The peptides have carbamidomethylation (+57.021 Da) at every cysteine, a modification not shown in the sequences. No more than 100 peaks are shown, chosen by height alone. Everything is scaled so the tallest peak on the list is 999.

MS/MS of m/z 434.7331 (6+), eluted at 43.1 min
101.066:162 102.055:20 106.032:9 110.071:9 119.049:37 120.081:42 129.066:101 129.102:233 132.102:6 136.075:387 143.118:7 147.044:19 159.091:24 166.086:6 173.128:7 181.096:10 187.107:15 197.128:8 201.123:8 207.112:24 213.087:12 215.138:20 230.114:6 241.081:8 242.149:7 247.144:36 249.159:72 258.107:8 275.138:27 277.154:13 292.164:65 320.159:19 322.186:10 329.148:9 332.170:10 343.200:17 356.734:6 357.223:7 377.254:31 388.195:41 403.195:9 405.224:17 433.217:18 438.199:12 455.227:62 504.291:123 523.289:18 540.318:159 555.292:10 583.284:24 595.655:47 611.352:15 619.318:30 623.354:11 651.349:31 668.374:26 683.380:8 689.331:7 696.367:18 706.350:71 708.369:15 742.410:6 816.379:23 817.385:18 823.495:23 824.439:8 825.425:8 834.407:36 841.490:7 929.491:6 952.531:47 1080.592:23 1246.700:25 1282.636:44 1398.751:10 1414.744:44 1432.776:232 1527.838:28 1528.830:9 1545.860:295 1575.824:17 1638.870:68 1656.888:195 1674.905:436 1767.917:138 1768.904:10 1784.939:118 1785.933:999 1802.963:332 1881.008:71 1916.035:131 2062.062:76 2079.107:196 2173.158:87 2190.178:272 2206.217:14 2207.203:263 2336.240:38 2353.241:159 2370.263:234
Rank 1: unassigned

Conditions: Sample organism: Mus musculus. Sample conditions: extract: 80% acetonitrile supernatant, HLB solid phase extraction, reduced and alkylated peptides. Undigested sample; no protease applied. Mass spectrometer used: Q Exactive.